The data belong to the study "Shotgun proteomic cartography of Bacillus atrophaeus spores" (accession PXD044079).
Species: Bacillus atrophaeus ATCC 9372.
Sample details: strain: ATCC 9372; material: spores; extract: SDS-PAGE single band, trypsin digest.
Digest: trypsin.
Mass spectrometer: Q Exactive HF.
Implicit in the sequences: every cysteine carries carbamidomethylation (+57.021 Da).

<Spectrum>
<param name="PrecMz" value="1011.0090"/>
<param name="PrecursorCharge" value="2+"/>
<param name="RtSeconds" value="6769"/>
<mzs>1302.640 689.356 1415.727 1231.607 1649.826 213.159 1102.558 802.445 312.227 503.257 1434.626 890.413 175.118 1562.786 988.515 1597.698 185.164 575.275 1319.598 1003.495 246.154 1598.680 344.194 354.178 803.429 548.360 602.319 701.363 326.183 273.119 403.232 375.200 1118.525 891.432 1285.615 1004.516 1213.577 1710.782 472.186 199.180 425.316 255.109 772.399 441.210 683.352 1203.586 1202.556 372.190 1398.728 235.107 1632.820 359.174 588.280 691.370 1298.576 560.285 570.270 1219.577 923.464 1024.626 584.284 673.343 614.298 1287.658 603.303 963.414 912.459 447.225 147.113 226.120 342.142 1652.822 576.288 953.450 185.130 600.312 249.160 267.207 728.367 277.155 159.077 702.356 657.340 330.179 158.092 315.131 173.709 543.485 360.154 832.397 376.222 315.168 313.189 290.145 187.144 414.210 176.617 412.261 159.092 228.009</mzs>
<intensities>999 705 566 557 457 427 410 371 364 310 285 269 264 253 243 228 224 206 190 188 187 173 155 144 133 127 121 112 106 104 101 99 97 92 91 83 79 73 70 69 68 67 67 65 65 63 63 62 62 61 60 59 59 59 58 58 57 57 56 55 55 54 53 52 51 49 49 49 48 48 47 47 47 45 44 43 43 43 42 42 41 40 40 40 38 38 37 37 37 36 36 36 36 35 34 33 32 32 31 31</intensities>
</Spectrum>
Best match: GTGGVSFLAENWISVQEAR
Match confidence: 99%
Mods: none
Molecular formula: C89H137N25O29
Monoisotopic mass: 2020.0014 Da
Bonds covered: 16 of 18
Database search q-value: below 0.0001
Protein: RNase H type-1 domain-containing protein (BATR1942_08835, A0ABM5LY99)
Taxon: Bacillus atrophaeus
Order not shown by the fragments: G1-T2
Peak labels: {"1302.640": "y11", "689.356": "y6", "1415.727": "y12", "1231.607": "y10", "1649.826": "y14", "1102.558": "y9", "802.445": "y7", "503.257": "y4", "175.118": "y1", "1562.786": "y13", "988.515": "y8", "246.154": "y2", "344.194": "a5", "354.178": "b5-H2O", "602.319": "y5", "701.363": "b8-H2O", "273.119": "b4", "375.200": "y3", "1285.615": "y11-NH3", "1213.577": "y10-H2O", "255.109": "b4-H2O", "772.399": "b9-H2O", "441.210": "b6-H2O", "1202.556": "b12-NH3", "372.190": "b5", "1398.728": "y12-NH3", "235.107": "SF internal", "1632.820": "y14-NH3", "588.280": "b7-H2O", "1219.577": "b12", "923.464": "y17-NH3++", "185.130": "LA internal", "159.077": "b2", "158.092": "y1-NH3", "315.131": "AEN internal", "315.168": "SVQ internal", "414.210": "NWI internal", "159.092": "imm. W"}